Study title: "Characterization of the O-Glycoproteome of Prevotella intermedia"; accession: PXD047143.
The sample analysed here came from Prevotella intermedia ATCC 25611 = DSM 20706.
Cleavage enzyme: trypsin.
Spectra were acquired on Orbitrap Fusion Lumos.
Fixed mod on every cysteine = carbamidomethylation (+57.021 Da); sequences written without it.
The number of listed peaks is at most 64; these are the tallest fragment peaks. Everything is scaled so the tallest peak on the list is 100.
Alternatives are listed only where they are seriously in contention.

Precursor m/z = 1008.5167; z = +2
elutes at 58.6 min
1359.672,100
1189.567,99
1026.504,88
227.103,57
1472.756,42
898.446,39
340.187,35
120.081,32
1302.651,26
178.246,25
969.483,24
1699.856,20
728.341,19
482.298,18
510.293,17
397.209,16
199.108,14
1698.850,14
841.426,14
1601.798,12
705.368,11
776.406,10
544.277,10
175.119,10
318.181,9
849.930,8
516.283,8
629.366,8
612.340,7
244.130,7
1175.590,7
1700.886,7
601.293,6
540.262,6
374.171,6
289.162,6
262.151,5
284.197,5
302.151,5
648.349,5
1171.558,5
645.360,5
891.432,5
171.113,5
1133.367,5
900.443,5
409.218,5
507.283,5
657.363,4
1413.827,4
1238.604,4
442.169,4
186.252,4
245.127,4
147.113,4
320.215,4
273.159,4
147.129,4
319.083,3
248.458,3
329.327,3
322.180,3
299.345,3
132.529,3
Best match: LGFPELGLYGAGISTMFSR (confidence 99%)
PTMs: none
Elemental formula: C93H142N22O26S
Error: +0.1 ppm
Explained intensity: 81%
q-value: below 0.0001
Neutral mass: 2015.019 Da
Peak identities: F immonium 120.081; b2 171.113; y1 175.119; int(PE-CO) 199.108; int(PE) 227.103; y2-NH3 245.127; y2 262.151; int(LGL) 284.197; int(GFP) 302.151; b3 318.181; int(PEL) 340.187; int(FPE) 374.171; int(PELG) 397.209; y3 409.218; int(PELGL) 510.293; a5 516.283; y4 540.262; b5 544.277; a6 629.366; b6 657.363; y6 728.341; y7 841.426; y16++ 849.930; y8 898.446; y9 969.483; y10 1026.504; y11-H2O 1171.558; y11 1189.567; y12 1302.651; y13 1359.672; y14 1472.756; y15 1601.798; y16 1698.850; y16 iso1 1699.856